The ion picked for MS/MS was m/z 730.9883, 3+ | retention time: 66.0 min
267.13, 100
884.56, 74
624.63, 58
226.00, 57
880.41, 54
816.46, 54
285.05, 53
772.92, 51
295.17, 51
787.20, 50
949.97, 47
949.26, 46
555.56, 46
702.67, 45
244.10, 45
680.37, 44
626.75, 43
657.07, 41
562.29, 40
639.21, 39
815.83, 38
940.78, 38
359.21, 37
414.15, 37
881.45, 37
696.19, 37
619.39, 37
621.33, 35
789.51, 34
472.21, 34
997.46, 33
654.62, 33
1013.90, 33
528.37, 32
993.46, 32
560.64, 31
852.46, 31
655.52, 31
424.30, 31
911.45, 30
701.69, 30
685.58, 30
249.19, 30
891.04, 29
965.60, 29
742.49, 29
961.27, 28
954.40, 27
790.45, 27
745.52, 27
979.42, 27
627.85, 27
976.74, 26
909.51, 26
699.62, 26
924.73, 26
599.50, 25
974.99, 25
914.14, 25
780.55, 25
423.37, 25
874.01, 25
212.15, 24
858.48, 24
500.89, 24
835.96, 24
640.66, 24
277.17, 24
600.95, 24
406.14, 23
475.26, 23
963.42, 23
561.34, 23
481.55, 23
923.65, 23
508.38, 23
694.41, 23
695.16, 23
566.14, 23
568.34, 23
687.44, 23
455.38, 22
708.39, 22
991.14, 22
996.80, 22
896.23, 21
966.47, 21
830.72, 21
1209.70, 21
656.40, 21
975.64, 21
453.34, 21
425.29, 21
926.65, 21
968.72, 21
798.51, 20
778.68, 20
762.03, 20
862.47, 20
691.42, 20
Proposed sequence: no reliable match
Neutral mass: 2189.943 Da

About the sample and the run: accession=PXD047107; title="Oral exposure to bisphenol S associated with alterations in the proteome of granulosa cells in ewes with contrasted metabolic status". Organism: Ovis aries. Recorded for this sample: strain: Ile-de-France; material: granulosa cells from preovulatory follicles; fraction: gel band 4. The proteins had been digested by trypsin. The experiment used LTQ Orbitrap Velos as its mass spectrometer. MS2 resolution: low (0.5 m/z tolerance).